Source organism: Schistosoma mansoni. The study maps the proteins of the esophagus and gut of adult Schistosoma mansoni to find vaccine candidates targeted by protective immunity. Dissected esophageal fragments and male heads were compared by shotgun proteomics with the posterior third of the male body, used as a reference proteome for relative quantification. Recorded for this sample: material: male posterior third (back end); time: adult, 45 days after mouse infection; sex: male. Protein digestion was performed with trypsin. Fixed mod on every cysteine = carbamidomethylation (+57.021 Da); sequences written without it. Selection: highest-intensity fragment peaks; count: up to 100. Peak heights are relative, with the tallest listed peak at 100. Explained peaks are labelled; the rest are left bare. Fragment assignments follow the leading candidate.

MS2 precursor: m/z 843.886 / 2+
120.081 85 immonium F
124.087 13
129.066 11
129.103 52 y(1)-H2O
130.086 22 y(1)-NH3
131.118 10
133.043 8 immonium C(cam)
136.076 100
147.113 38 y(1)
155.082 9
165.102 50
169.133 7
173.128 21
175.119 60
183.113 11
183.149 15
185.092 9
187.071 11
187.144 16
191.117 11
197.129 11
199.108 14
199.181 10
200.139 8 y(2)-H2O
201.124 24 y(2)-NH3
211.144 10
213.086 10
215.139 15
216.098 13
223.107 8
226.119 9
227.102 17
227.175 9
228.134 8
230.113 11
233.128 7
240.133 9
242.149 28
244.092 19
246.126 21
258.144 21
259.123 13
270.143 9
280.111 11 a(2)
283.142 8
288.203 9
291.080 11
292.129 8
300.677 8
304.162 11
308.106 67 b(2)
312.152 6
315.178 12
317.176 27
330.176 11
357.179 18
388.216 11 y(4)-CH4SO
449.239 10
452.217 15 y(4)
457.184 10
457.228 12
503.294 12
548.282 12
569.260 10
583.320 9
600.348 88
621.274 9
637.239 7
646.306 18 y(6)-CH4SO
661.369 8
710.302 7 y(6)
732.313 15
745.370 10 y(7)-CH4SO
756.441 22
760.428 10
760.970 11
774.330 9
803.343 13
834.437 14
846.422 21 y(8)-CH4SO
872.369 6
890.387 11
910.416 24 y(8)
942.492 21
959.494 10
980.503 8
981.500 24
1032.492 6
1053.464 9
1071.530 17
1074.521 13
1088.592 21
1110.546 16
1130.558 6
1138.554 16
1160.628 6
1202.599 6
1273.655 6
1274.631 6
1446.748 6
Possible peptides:
1. FCIQDITVEEM[Oxidation]SAK [0.90]
PTMs: oxidation on M11
Monoisotopic mass: 1685.7641 Da
Cleavages seen: 5 of 13
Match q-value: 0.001
Protein: Putative alpha-actinin (A0A3Q0KE94)
Species: Schistosoma mansoni
Precursor neutral mass: 1685.757 Da